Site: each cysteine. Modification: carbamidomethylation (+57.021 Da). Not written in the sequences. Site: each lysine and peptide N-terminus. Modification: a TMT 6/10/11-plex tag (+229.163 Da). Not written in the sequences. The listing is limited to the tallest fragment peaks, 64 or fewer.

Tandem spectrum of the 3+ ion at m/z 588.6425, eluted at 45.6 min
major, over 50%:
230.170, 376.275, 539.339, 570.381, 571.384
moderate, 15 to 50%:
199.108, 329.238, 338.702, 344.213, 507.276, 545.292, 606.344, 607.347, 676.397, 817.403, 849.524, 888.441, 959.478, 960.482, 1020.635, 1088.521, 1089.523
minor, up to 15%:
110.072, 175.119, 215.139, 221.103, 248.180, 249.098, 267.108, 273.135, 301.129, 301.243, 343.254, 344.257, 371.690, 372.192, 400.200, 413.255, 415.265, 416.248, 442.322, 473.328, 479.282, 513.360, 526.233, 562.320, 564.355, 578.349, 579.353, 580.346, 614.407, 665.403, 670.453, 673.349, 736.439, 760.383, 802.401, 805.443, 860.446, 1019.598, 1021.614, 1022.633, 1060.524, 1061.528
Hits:
  WEQSGAAEHYK, probability 99%
Precursor mass error: +0.7 ppm
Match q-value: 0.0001
Source protein: H-2 class I histocompatibility antigen, D-B alpha chain (H2-D1, P01899)
Location: 171-181
Labelled peaks:
* 110.072 = immonium H
* 230.170 = tag ion
* 338.702 = y3++
* 376.275 = y1+
* 416.248 = b1+
* 539.339 = y2+
* 545.292 = b2+
* 673.349 = b3+
* 676.397 = y3+
* 760.383 = b4+
* 805.443 = y4+
* 817.403 = b5+
* 860.446 = a6+
* 888.441 = b6+
* 959.478 = b7+
* 1060.524 = a8+
* 1061.528 = a8+ 13C
* 1088.521 = b8+
* 1089.523 = b8+ 13C
Looks chimeric with: VLATSTK, charge 2, m/z 589.38; its peaks: b2+ 442.322, b3+ 513.360, y3+ 564.355, b4+ 614.407, y4+ 665.403, y5+ 736.439, y6+ 849.524

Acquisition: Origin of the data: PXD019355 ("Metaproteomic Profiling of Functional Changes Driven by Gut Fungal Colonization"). The material is from Mus musculus. Jejunal tissue lysed by bead-beating, trypsin digested, TMT 6-plex labelled, C18 nanoLC 120 min gradient, Orbitrap Fusion Lumos with MS2 and MS3 (SPS) acquisition. The sample: material: jejunal tissue. For digestion, trypsin was used. Spectra from Orbitrap Fusion Lumos, fragmentation method HCD.